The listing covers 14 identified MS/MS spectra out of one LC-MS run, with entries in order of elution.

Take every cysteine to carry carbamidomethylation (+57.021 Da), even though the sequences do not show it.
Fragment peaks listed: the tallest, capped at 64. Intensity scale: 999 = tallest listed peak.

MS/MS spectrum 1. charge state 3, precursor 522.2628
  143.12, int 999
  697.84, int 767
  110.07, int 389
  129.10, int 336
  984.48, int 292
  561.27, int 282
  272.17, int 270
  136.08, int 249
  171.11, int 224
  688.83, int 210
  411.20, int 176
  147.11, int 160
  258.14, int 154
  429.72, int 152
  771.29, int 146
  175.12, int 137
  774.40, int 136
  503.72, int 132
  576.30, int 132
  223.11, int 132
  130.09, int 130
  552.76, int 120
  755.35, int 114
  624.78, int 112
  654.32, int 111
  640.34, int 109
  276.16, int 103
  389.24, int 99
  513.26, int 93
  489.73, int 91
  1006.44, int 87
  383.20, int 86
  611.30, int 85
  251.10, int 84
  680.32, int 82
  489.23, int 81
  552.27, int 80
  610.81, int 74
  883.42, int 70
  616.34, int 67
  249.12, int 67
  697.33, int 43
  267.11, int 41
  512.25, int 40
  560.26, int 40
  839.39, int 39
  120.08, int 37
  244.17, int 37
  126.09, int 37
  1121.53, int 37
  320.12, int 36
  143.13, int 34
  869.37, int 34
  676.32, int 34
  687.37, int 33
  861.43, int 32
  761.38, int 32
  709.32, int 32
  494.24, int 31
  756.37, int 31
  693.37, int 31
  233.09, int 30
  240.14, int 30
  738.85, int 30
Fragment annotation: a2 143.12, y12++ 697.84, immonium H 110.07, y1-H2O 129.10, y8 984.48, y9++ 561.27, b2 171.11, y12-H2O++ 688.83, internal SSVH 411.20, y1 147.11, b3 258.14, y1-NH3 130.09, y11++ 654.32, y5 640.34, y2 276.16, y3 389.24, y9-H2O++ 552.27, y10++ 610.81, y7 883.42, y9 1121.53, internal NHLE 494.24, b3-H2O 240.14, y13-NH3++ 738.85
ID: AVSSVHTQDNHLEK - 99%
Monoisotopic mass: 1563.7641 Da
Explained intensity: 60%

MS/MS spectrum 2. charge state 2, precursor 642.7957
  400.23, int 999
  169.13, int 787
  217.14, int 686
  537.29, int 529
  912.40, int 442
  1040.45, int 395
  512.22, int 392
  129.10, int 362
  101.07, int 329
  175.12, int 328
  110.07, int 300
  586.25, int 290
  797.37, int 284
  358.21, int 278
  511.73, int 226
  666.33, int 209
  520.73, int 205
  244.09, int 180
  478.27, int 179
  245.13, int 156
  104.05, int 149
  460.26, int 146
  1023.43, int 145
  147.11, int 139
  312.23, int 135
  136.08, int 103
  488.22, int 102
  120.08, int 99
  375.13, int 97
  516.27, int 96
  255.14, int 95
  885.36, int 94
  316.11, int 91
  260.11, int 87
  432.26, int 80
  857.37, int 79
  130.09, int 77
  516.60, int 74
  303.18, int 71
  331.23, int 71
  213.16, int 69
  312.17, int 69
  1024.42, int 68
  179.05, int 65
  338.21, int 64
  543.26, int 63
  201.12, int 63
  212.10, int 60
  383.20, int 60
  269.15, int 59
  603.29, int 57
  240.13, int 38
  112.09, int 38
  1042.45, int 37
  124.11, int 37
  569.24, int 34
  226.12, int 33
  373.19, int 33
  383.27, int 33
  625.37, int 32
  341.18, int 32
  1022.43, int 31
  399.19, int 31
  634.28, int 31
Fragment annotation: y3 400.23, a2 217.14, y4 537.29, y7 912.40, y8 1040.45, y8-NH3++ 512.22, immonium Q 101.07, y1 175.12, immonium H 110.07, y9++ 586.25, y6 797.37, y8-H2O++ 511.73, y5 666.33, y8++ 520.73, internal QD 244.09, b2 245.13, immonium M 104.05, y8-NH3 1023.43, b4 488.22, internal MQD 375.13, b7 885.36, internal MQ 260.11, a7 857.37, y2 303.18, y3-NH3 383.20, immonium R-NH3 112.09, internal PQ 226.12, b3 373.19, y6++ 399.19, prec-NH3++ 634.28
ID: LMQDMEHPQR - 99%
Monoisotopic mass: 1283.5751 Da
Explained intensity: 65%

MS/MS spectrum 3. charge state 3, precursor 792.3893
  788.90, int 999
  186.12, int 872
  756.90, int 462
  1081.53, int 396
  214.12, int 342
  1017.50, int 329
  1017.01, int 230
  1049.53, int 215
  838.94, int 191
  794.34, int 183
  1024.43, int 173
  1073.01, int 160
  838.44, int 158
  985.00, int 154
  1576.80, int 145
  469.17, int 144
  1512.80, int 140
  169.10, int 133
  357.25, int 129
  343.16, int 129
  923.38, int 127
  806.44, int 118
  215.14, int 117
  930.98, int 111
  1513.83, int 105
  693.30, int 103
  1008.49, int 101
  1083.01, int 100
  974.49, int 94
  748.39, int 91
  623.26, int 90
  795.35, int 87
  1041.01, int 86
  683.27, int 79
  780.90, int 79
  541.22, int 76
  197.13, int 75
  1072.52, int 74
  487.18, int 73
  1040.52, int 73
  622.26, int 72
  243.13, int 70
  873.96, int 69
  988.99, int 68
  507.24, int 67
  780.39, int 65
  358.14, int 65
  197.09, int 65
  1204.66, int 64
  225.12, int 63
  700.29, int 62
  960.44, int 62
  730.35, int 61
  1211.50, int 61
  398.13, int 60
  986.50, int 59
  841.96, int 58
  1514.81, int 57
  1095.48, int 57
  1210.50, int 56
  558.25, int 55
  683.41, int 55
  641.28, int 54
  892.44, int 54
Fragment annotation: y13++ 788.90, a2 186.12, y13-CH4SO++ 756.90, y19++ 1081.53, b2 214.12, y18++ isotope 1017.50, y18++ 1017.01, y19-CH4SO++ 1049.53, y14++ isotope 838.94, y19-NH3++ 1073.01, y14++ 838.44, y18-CH4SO++ 985.00, y13 1576.80, y13-CH4SO 1512.80, y3 357.25, b3 343.16, y14-CH4SO++ 806.44, y16++ 930.98, y18-NH3++ 1008.49, b7-NH3 683.27, y13-NH3++ isotope 780.90, internal VP 197.13, y19-H2O++ 1072.52, y15++ 873.96, y13-NH3++ 780.39, internal GDNA 358.14, b2-NH3 197.09, y10 1204.66, b7 700.29, y15-CH4SO++ 841.96, y6 683.41
ID: NVEGDNAVPM[+15.9949]QHNNRPTQPLK - 90%
Monoisotopic mass: 2374.1448 Da
Explained intensity: 69%

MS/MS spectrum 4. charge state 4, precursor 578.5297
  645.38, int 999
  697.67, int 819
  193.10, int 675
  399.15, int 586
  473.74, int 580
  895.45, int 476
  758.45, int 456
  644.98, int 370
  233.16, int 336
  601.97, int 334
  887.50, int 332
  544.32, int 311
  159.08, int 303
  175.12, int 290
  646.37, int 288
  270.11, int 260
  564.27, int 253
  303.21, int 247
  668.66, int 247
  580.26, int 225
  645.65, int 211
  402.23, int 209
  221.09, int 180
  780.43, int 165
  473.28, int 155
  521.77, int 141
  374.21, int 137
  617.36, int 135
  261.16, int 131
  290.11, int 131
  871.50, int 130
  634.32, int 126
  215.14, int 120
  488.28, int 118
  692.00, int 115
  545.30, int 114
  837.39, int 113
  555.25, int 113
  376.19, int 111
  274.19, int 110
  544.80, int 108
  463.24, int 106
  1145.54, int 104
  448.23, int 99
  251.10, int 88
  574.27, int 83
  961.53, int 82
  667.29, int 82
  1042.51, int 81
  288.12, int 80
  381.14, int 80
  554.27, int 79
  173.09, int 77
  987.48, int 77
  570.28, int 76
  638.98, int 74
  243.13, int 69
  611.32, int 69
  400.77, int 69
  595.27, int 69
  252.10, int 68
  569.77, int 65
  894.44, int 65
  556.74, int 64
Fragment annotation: y18+++ 697.67, a2 193.10, y7++ 473.74, y16+++ 644.98, y15+++ 601.97, y1 175.12, internal SAE-H2O 270.11, y14+++ 564.27, y2 303.21, y17+++ 668.66, b2 221.09, b3-H2O 290.11, y14-NH3++ 837.39, y11+++ 463.24, prec-NH3++++ 574.27, internal SAE 288.12
ID: GYSAELSSEGIRDDRNEEKR - 90%
Monoisotopic mass: 2310.0836 Da
Explained intensity: 36%

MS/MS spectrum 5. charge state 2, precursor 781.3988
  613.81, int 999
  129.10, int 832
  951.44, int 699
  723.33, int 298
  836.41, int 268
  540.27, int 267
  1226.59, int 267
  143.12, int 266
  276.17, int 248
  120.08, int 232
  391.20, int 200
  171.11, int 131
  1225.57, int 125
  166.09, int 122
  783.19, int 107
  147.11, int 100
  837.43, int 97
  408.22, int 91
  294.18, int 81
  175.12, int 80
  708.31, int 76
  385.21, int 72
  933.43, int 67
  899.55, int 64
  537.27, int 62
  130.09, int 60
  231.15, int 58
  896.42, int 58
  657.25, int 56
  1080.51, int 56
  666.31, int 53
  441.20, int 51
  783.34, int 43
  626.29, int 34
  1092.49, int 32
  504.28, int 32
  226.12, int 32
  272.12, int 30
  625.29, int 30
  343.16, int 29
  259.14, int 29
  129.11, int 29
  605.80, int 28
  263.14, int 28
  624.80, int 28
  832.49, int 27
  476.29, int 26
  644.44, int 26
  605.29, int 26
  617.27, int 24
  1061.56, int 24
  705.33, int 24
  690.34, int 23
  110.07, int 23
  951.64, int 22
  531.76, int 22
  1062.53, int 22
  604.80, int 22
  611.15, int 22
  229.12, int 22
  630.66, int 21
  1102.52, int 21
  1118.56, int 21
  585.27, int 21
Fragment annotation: y10++ 613.81, y1-H2O 129.10, y8 951.44, y6 723.33, y7 836.41, y9++ 540.27, y10 1226.59, internal LG-CO 143.12, y2-H2O 276.17, immonium F 120.08, y3-NH3 391.20, internal LG 171.11, y1 147.11, y3 408.22, y2 294.18, y8-H2O 933.43, y4 537.27, y1-NH3 130.09, y5 666.31, b10-NH3++ 626.29, internal FKDL 504.28, immonium R 129.11, y10-NH3++ isotope 605.80, y10-NH3++ 605.29, immonium H 110.07, y9-NH3++ 531.76, y10-H2O++ 604.80, internal DL 229.12
ID: [+42.0106]-HRFKDLGEENFK - 90%
Monoisotopic mass: 1560.7685 Da
Explained intensity: 77%

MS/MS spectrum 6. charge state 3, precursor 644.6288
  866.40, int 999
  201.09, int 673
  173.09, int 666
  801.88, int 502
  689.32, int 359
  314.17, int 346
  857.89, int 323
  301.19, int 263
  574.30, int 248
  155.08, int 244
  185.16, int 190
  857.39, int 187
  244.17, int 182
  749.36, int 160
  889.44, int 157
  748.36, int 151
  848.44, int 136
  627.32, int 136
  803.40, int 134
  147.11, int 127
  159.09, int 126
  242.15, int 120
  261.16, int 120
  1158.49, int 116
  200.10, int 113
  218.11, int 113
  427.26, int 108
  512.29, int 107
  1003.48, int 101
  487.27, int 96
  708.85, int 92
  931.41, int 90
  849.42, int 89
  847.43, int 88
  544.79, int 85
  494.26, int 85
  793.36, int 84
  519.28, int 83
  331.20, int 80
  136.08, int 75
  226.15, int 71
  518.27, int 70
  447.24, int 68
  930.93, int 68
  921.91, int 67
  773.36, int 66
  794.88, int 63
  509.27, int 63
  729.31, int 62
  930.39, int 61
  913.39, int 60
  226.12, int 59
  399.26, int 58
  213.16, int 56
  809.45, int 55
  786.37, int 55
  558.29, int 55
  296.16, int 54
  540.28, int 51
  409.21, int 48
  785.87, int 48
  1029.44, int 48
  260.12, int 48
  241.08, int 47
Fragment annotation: y15++ 866.40, b2 201.09, a2 173.09, y14++ 801.88, y6 689.32, y15-NH3++ 857.89, y3 301.19, y5 574.30, internal GP 155.08, y15-H2O++ 857.39, y2 244.17, y8 889.44, y1 147.11, immonium W 159.09, y9 1003.48, y4 487.27, y12++ 708.85, y14-NH3++ 793.36, y2-H2O 226.15, y16++ 930.93, y16-H2O++ 921.91, y13++ 773.36
ID: AEEGEREQNSLDSWGPK - 99%
Monoisotopic mass: 1930.8657 Da
Explained intensity: 60%

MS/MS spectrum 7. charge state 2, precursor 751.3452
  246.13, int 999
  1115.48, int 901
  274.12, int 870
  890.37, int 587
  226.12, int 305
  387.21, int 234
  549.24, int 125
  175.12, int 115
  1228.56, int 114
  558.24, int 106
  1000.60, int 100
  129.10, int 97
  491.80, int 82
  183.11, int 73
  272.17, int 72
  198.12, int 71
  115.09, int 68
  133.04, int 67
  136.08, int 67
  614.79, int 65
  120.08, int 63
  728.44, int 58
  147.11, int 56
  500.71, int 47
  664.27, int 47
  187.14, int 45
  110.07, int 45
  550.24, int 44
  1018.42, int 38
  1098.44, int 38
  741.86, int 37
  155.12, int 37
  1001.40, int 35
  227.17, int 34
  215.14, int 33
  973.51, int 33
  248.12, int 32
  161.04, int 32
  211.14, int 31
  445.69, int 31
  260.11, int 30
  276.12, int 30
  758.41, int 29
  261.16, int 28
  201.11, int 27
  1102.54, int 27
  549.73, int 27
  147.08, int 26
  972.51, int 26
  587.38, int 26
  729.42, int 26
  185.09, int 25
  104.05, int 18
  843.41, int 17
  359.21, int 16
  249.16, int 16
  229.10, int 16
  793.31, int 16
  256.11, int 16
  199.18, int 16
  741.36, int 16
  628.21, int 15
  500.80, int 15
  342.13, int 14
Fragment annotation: a2 246.13, y9 1115.48, b2 274.12, y7 890.37, internal PQ 226.12, b3 387.21, y4 549.24, y1 175.12, y10 1228.56, y9++ 558.24, internal PQ-CO 198.12, a1 133.04, y10++ 614.79, y8-H2O++ 500.71, y5 664.27, y8 1018.42, y9-NH3 1098.44, y8-NH3 1001.40, internal IL 227.17, internal LP 211.14, y7++ 445.69, y9-NH3++ 549.73, immonium M 104.05, a3 359.21, y6 793.31, b2-H2O 256.11, internal IL-CO 199.18, internal PED 342.13
ID: CILPQPEDMNER - 99%
Monoisotopic mass: 1500.6701 Da
Explained intensity: 77%

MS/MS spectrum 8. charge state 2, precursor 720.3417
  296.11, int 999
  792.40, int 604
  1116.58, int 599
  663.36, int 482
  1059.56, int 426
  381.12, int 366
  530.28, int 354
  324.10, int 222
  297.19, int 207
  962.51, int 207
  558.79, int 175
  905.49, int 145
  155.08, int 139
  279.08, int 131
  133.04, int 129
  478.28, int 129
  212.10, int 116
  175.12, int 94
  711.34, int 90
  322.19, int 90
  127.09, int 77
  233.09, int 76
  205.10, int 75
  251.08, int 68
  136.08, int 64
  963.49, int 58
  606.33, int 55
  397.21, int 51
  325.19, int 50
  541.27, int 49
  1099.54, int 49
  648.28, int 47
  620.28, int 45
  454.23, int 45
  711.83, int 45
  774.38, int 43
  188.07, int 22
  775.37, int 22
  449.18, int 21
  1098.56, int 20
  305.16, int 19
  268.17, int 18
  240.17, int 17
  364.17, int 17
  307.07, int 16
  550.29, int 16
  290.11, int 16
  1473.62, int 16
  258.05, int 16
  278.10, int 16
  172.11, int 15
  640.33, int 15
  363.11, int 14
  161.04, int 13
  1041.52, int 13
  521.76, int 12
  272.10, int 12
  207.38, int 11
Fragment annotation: a2 296.11, y7 792.40, y11 1116.58, y6 663.36, y10 1059.56, b3 381.12, y10++ 530.28, b2 324.10, y9 962.51, y11++ 558.79, y8 905.49, internal GP 155.08, a1 133.04, y4 478.28, internal GPG 212.10, y1 175.12, prec-H2O++ 711.34, y2 322.19, internal GP-CO 127.09, immonium Y 136.08, y5 606.33, internal PGIE 397.21, internal GPGI 325.19, y11-NH3 1099.54, b6 648.28, a6 620.28, internal PGIEG 454.23, prec-NH3++ 711.83, y7-H2O 774.38, y7-NH3 775.37, y2-NH3 305.16, internal PGI 268.17, y12++ 640.33, b3-H2O 363.11, y10-NH3++ 521.76
ID: CYGPGIEGQGVFR - 99%
Monoisotopic mass: 1438.6663 Da
Explained intensity: 87%

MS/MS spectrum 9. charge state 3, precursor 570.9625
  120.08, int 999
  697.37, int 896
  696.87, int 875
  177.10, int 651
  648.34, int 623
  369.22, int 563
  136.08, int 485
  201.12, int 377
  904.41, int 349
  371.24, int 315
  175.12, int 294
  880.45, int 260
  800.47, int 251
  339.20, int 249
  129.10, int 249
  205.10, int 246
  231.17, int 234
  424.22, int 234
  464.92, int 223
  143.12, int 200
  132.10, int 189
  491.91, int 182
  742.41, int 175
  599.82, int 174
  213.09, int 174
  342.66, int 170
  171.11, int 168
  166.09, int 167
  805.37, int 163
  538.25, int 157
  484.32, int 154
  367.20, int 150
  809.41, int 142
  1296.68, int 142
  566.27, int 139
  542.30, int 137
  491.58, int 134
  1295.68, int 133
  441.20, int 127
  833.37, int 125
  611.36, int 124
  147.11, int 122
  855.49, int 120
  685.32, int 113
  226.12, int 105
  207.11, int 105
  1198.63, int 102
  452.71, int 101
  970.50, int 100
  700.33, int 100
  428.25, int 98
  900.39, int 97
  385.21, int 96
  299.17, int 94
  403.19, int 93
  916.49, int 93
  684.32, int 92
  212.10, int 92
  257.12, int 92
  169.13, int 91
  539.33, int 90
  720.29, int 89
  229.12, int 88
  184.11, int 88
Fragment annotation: immonium F 120.08, y12++ isotope 697.37, y12++ 696.87, a2 177.10, y11++ 648.34, y3 369.22, y1 175.12, b2 205.10, y12+++ 464.92, y6 742.41, y10++ 599.82, internal PPDLD 538.25, y11 isotope 1296.68, y9++ 542.30, y11 1295.68, internal PDLD 441.20, y5 611.36, y7 855.49, internal PDLDIM 685.32, y10 1198.63, y7++ 428.25
ID: GFNPPDLDIMNKPPR - 99%
Monoisotopic mass: 1709.8559 Da
Explained intensity: 50%

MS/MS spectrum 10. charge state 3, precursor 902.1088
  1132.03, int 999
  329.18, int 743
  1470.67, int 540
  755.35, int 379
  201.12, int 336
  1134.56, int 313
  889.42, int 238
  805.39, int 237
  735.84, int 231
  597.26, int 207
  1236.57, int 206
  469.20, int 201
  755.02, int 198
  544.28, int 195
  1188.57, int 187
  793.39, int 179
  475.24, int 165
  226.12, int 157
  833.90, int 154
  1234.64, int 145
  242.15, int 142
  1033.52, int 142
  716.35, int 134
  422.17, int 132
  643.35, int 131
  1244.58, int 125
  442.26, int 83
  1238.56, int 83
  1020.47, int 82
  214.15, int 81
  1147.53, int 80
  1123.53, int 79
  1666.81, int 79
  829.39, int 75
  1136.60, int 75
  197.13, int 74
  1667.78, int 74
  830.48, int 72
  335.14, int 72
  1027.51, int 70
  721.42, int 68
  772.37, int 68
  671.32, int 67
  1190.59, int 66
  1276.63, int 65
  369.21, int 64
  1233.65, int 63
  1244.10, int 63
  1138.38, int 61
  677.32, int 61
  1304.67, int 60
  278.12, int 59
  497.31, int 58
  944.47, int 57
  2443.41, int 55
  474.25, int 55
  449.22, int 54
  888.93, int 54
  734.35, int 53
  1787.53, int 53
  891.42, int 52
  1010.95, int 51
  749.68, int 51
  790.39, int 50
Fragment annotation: y20++ 1132.03, b3 329.18, y13 1470.67, b2 201.12, y16-NH3++ 889.42, y13++ 735.84, internal PQQDQ 597.26, y11 1236.57, internal PQQD 469.20, y21++ 1188.57, y4 475.24, internal PQ 226.12, y15++ 833.90, b11 1234.64, internal QL 242.15, b4 442.26, internal QL-CO 214.15, y20-NH3++ 1123.53, y15 1666.81, internal PV 197.13, y22-NH3++ 1244.10, y6 677.32, y16-H2O++ 888.93, y18-NH3++ 1010.95, y7 790.39
ID: TVQLPQQDQPVPHGTQCLAMGWGR - 90%
Monoisotopic mass: 2703.3010 Da
Explained intensity: 57%

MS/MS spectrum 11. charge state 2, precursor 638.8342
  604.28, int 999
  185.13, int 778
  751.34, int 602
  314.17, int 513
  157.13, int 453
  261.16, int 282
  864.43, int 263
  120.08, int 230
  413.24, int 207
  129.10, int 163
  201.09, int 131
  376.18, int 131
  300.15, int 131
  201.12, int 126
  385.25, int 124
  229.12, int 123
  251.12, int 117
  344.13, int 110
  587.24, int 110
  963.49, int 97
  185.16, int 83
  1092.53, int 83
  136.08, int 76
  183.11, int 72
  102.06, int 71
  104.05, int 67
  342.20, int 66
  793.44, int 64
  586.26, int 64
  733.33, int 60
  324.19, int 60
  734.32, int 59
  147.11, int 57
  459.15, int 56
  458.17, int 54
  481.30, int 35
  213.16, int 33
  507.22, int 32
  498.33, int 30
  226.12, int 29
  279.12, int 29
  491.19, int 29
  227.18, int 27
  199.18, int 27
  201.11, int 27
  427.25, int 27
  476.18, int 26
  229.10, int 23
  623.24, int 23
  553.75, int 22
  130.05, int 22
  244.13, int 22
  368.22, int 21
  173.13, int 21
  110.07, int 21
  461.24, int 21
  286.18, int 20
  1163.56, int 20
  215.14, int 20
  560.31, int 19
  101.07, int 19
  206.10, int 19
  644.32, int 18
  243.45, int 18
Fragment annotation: y5 604.28, b2 185.13, y6 751.34, b3 314.17, a2 157.13, y2 261.16, y7 864.43, immonium F 120.08, b4 413.24, y1-H2O 129.10, internal AE 201.09, y3 376.18, internal AEV 300.15, internal EV-CO 201.12, a4 385.25, internal EV 229.12, internal PMD 344.13, y5-NH3 587.24, y8 963.49, internal VL-CO 185.16, y9 1092.53, immonium E 102.06, immonium M 104.05, internal EVL 342.20, y5-H2O 586.26, y6-H2O 733.33, internal EVL-H2O 324.19, y6-NH3 734.32, y1 147.11, internal PMDN 458.17, internal VL 213.16, y4 507.22, internal FPMD 491.19, internal PM-CO 201.11, internal PM 229.10, y2-NH3 244.13, a3 286.18, y10 1163.56
ID: LAEVLFPMDNK - 99%
Monoisotopic mass: 1275.6533 Da
Explained intensity: 88%

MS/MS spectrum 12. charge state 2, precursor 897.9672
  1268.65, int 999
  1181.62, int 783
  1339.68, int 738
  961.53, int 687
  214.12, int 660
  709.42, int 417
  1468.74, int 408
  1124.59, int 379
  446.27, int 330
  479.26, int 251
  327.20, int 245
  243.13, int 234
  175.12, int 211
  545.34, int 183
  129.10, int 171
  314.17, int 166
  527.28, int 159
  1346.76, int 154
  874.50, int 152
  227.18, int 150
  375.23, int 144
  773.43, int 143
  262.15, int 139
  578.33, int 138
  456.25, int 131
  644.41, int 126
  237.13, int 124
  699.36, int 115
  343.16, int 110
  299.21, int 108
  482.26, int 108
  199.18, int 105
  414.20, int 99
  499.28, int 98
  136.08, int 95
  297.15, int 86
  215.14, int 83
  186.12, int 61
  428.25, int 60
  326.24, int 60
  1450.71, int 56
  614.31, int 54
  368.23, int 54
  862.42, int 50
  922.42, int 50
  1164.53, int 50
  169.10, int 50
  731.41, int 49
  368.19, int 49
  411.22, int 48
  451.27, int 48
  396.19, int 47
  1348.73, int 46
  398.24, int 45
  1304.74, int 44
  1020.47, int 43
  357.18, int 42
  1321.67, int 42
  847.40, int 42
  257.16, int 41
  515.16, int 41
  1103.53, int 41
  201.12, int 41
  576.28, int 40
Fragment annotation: y12 1268.65, y11 1181.62, y13 1339.68, y9 961.53, b3 214.12, y14 1468.74, y10 1124.59, y4 446.27, b4 327.20, internal LE 243.13, y1 175.12, y5 545.34, internal LEA 314.17, b6 527.28, y8 874.50, y3 375.23, y2 262.15, b5 456.25, y6 644.41, a4 299.21, a6 499.28, immonium Y 136.08, internal LE-CO 215.14, a3 186.12, a5 428.25, y14-H2O 1450.71, b7 614.31, y13-H2O 1321.67, internal LS 201.12
ID: GGVLEASGYSTEVVALSR - 99%
Monoisotopic mass: 1793.9159 Da
Explained intensity: 71%

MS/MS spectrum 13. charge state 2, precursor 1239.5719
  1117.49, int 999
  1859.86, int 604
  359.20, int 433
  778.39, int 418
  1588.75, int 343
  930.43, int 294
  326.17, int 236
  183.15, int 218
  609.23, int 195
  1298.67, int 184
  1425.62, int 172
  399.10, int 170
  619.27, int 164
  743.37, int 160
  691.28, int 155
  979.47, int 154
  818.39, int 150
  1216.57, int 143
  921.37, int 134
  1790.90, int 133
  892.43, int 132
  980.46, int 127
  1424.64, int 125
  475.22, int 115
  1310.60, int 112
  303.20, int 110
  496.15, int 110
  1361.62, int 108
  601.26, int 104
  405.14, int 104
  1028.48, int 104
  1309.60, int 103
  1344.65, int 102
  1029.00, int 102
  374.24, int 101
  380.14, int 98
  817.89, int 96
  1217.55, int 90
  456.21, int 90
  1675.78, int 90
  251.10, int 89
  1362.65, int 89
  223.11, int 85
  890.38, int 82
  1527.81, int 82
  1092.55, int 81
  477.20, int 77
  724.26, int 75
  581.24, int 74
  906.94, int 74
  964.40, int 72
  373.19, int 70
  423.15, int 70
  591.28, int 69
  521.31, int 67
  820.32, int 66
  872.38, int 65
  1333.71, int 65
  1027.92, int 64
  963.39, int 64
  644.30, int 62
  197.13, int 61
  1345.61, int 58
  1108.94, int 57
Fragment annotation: y10 1117.49, y17 1859.86, y3 359.20, y14 1588.75, y17++ 930.43, b6 619.27, y6 691.28, y11 1216.57, y8 921.37, b13 1361.62, b6-H2O 601.26, b4-H2O 405.14, y19++ 1028.48, y15 1675.78, a2 251.10, b9 890.38, internal PFQ 373.19, b4 423.15, a6 591.28, y7 820.32, b9-H2O 872.38, internal PSSPFQ 644.30, internal PV 197.13
ID: YDGSPVPSSPFQVPVTEGCDPSR - 90%
Monoisotopic mass: 2477.1169 Da
Explained intensity: 47%

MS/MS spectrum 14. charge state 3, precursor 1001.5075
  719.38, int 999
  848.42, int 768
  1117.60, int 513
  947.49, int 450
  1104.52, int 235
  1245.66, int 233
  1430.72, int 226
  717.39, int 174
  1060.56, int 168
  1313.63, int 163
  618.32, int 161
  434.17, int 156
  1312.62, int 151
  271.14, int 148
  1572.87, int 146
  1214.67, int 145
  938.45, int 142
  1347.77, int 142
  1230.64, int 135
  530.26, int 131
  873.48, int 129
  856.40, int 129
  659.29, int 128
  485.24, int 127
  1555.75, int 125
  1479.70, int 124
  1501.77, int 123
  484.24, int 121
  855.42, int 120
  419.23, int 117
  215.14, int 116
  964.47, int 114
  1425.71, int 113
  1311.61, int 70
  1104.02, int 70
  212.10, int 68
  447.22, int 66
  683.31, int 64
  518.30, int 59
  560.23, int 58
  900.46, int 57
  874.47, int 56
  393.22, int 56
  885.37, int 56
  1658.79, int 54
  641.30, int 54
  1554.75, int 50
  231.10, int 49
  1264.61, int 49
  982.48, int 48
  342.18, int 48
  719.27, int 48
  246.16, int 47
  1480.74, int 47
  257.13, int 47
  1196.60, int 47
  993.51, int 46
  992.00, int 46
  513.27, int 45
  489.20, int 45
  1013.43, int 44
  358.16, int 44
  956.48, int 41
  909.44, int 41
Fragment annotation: y6 719.38, y7 848.42, y10 1117.60, y8 947.49, y11 1245.66, y13 1430.72, b7 717.39, y9 1060.56, b6 618.32, b3 271.14, b9 873.48, b16-NH3 1555.75, y14 1501.77, internal AAYL 419.23, y18++ 964.47, internal PN 212.10, y3 393.22, b16-H2O 1554.75, b4 342.18, y2 246.16, internal QQ 257.13
ID: AQAAYLVGVSDPNSQAGQQGLVEPTQFAR - 99%
Monoisotopic mass: 3001.4894 Da
Explained intensity: 55%

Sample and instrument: organism=Homo sapiens. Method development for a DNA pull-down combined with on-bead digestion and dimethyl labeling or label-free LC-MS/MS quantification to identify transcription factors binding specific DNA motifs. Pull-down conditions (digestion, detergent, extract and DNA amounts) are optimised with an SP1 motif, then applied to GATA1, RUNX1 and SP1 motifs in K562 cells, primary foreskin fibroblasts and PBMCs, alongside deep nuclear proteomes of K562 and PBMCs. Fragmentation was carried out by HCD.